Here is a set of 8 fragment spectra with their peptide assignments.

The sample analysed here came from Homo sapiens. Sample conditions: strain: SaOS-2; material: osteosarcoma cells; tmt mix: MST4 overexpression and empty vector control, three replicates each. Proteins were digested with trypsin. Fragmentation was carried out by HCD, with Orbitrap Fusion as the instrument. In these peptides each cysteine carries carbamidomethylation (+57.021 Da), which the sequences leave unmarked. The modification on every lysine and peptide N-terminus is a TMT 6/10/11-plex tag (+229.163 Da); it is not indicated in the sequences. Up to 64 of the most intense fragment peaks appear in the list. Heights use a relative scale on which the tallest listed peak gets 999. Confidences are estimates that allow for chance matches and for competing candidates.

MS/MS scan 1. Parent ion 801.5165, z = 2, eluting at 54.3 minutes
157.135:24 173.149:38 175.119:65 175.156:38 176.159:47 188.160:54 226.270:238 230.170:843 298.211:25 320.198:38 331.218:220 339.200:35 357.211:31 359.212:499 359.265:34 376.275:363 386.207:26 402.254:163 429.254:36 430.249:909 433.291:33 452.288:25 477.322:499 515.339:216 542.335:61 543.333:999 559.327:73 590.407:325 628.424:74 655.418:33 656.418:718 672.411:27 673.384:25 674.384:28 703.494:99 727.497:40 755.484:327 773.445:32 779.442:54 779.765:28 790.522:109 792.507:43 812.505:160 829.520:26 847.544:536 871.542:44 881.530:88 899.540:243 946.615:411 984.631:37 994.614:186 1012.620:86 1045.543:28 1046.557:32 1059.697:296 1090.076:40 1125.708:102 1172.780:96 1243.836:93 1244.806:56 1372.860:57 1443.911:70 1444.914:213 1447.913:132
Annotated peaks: y1 at 376.275, y2 at 477.322, y3 at 590.407, y4 at 703.494, y5 at 790.522, y6 at 847.544, y7 at 946.615, y8 at 1059.697, y9 at 1172.780, b1 at 359.212, b2 at 430.249, b3 at 543.333, b4 at 656.418, b5 at 755.484, b6 at 812.505, b7 at 899.540, b8 at 1012.620, b9 at 1125.708, b7-H2O at 881.530, b8-H2O at 994.614, a1 at 331.218, a2 at 402.254, a3 at 515.339, a4 at 628.424, a7 at 871.542, a8 at 984.631, p-H2O++ at 792.507, AII internal at 298.211, IVGS internal at 357.211, whole tag at 230.170
Peptide: EAIIVGSIITK (firm, 99%)
Mass error: +0.9 ppm
Taxon: Homo sapiens
Observed mass: 1601.018 Da

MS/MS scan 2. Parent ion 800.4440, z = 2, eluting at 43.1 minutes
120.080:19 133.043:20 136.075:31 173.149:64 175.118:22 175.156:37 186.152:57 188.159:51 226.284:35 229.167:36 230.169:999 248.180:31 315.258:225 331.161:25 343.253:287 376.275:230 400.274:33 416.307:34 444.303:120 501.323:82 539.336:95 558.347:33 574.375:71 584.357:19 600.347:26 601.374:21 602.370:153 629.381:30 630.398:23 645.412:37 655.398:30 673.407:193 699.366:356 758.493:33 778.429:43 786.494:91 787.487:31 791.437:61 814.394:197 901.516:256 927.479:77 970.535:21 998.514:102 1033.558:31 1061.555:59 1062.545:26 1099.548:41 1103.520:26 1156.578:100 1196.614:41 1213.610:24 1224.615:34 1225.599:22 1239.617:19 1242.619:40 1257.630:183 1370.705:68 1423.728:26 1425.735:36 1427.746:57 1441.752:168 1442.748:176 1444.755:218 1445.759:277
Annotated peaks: y1 at 376.275, y2 at 539.336, y3 at 699.366, y4 at 814.394, y5 at 927.479, y6 at 998.514, y8 at 1156.578, y9 at 1257.630, b1 at 343.253, b2 at 444.303, b3 at 501.323, b4 at 602.370, b5 at 673.407, b6 at 786.494, b7 at 901.516, b8 at 1061.555, b9 at 1224.615, y9-H2O at 1239.617, b4-H2O at 584.357, b5-H2O at 655.398, a1 at 315.258, a2 at 416.307, a4 at 574.375, a5 at 645.412, a6 at 758.493, a8 at 1033.558, a9 at 1196.614, p-H2O++ at 791.437, TGTA internal at 331.161, immonium C(cam) at 133.043, immonium Y at 136.075, whole tag at 230.169
Peptide: LTGTAIDCYK (firm, 99%)
Mass error: -0.6 ppm
Taxon: Homo sapiens
Observed mass: 1598.873 Da

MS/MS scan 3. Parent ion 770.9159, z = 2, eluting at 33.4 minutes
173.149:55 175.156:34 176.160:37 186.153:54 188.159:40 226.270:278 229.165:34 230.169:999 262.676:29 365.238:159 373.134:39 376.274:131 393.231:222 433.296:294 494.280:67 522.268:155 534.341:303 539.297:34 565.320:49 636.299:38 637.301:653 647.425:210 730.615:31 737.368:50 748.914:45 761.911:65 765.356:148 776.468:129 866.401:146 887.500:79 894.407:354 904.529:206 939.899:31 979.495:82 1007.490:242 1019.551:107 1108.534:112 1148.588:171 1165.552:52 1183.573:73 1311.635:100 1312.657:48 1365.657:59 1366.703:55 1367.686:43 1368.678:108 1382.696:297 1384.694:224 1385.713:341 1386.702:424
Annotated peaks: y1 at 376.274, y2 at 433.296, y3 at 534.341, y4 at 647.425, y5 at 776.468, y6 at 904.529, y7 at 1019.551, y8 at 1148.588, b1 at 393.231, b2 at 522.268, b3 at 637.301, b4 at 765.356, b5 at 894.407, b6 at 1007.490, b7 at 1108.534, b8 at 1165.552, y6-NH3 at 887.500, a1 at 365.238, a2 at 494.280, a4 at 737.368, a5 at 866.401, a6 at 979.495, p-H2O++ at 761.911, EDQ internal at 373.134, whole tag at 230.169
Peptide: YEDQELTGK (firm, 99%)
Mass error: -0.9 ppm
Taxon: Homo sapiens
Observed mass: 1539.817 Da

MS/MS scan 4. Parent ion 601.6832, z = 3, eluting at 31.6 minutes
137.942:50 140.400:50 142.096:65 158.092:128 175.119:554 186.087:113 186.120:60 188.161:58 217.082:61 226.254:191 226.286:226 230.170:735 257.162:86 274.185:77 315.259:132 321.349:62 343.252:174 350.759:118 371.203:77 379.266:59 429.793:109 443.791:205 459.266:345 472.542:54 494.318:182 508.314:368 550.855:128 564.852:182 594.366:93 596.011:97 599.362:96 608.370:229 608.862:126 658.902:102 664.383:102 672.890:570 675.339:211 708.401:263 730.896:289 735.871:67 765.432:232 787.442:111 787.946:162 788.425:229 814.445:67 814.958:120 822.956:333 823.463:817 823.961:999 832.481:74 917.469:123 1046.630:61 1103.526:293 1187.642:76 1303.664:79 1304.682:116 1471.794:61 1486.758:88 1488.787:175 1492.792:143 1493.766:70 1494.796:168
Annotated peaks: y1 at 175.119, y2 at 274.185, y4 at 459.266, y6 at 675.339, y7 at 788.425, y8 at 917.469, y10 at 1103.526, y11++ at 730.896, b1 at 343.252, b2++ at 350.759, b3++ at 379.266, b4++ at 443.791, b5++ at 508.314, b6++ at 564.852, b7++ at 608.370, b8++ at 672.890, b9++ at 708.401, b10++ at 765.432, b11++ at 814.958, y1-NH3 at 158.092, y2-NH3 at 257.162, y3-NH3 at 371.203, b7-H2O++ at 599.362, b8-NH3++ at 664.383, a1 at 315.259, p-NH3+++ at 596.011, AN internal at 186.087, SE internal at 217.082, whole tag at 230.170
Peptide: IKGEELSEANVR (firm, 99%)
Mass error: -1.4 ppm
Taxon: Homo sapiens
Observed mass: 1802.028 Da

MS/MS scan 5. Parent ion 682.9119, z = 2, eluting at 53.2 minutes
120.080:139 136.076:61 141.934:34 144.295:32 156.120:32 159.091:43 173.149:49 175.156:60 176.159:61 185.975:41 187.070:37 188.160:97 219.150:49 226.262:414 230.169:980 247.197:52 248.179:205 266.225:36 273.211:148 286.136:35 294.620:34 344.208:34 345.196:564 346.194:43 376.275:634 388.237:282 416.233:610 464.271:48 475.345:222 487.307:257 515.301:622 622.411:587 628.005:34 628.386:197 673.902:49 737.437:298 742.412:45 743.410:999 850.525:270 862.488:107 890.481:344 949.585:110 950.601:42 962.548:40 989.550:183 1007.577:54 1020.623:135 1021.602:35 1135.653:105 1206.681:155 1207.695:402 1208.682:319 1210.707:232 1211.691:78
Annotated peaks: y1 at 376.275, y2 at 475.345, y3 at 622.411, y4 at 737.437, y5 at 850.525, y6 at 949.585, y7 at 1020.623, b1 at 345.196, b2 at 416.233, b3 at 515.301, b4 at 628.386, b5 at 743.410, b6 at 890.481, b7 at 989.550, a2 at 388.237, a3 at 487.307, a6 at 862.488, p-H2O++ at 673.902, immonium F at 120.080, whole tag at 230.169
Peptide: DAVLDFVK (firm, 99%)
Mass error: -1.8 ppm
Taxon: Homo sapiens
Observed mass: 1363.809 Da

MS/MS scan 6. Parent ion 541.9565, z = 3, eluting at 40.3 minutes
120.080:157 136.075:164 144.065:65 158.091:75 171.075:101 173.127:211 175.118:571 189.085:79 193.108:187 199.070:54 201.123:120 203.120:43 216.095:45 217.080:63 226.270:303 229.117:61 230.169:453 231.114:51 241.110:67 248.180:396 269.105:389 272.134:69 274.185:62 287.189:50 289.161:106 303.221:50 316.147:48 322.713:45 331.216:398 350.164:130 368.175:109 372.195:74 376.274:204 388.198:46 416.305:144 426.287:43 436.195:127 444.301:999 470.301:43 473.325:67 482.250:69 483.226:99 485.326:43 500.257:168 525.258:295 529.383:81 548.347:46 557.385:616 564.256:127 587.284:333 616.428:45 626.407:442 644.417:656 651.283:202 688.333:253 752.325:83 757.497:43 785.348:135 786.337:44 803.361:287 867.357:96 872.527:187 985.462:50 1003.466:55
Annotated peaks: y1 at 175.118, y2 at 289.161, y3 at 436.195, y4 at 564.256, y5 at 651.283, y7 at 867.357, b1 at 331.216, b2 at 444.301, b3 at 557.385, b4 at 644.417, b5 at 757.497, b6 at 872.527, y1-NH3 at 158.091, y2-NH3 at 272.134, y3-CH4SO at 372.195, y4-CH4SO at 500.257, y5-CH4SO at 587.284, y6-CH4SO at 688.333, y7-CH4SO at 803.361, b2-H2O at 426.287, b4-H2O at 626.407, a1 at 303.221, a2 at 416.305, TS-H2O internal at 171.075, IS-CO internal at 173.127, TS internal at 189.085, DT-H2O internal at 199.070, IS internal at 201.123, SQ internal at 216.095, DT internal at 217.080, LD internal at 229.117, SLD internal at 316.147, whole tag at 230.169
Peptide: TIISLDTSQM(+15.99)NR (firm, 99%)
Mass error: -1.5 ppm
Taxon: Homo sapiens
Observed mass: 1622.848 Da

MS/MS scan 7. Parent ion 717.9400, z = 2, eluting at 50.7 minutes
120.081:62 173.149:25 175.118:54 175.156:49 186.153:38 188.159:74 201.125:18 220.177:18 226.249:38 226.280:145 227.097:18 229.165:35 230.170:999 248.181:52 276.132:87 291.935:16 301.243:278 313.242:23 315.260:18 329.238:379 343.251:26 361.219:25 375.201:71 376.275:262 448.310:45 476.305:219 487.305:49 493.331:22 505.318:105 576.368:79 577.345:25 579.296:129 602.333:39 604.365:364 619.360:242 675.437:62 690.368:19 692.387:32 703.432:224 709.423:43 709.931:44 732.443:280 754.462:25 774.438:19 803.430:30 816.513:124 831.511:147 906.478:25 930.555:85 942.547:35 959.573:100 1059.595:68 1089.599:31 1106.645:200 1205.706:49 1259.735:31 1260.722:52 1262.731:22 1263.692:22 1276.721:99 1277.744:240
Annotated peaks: y1 at 376.275, y2 at 505.318, y3 at 619.360, y4 at 732.443, y5 at 831.511, y6 at 959.573, y7 at 1106.645, b1 at 329.238, b2 at 476.305, b3 at 604.365, b4 at 703.432, b5 at 816.513, b6 at 930.555, b7 at 1059.595, y2-H2O at 487.305, y3-NH3 at 602.333, y6-NH3 at 942.547, a1 at 301.243, a2 at 448.310, a3 at 576.368, a4 at 675.437, p-NH3++ at 709.423, FQ internal at 276.132, FQV internal at 375.201, immonium F at 120.081, whole tag at 230.170, p-NH3++ isotope at 709.931
Peptide: VFQVLNEK (firm, 99%)
Mass error: +0.5 ppm
Taxon: Homo sapiens
Observed mass: 1433.865 Da

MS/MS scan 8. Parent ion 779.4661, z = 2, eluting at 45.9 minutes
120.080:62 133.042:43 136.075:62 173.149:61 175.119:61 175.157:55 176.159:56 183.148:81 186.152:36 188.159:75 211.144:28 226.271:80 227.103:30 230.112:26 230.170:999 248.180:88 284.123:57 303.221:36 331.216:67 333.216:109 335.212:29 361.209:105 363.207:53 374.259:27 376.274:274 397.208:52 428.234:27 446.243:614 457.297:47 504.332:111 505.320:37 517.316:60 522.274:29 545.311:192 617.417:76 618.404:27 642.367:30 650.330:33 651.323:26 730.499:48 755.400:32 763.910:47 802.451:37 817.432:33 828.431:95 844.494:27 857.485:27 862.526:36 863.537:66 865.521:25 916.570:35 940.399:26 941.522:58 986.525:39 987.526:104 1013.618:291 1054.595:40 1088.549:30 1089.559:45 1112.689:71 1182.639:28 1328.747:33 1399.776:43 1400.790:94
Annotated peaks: y1 at 376.274, y2 at 504.332, y3 at 617.417, y4 at 730.499, y6 at 916.570, y7 at 1013.618, y8 at 1112.689, b1 at 331.216, b2 at 446.243, b3 at 545.311, b4 at 642.367, b6 at 828.431, b7 at 941.522, b8 at 1054.595, b9 at 1182.639, b2-H2O at 428.234, a1 at 303.221, a3 at 517.316, PGE internal at 284.123, PGEL internal at 397.208, whole tag at 230.170
Peptide: TDVPGELLQK (firm, 99%)
Mass error: -0.2 ppm
Taxon: Homo sapiens
Observed mass: 1556.918 Da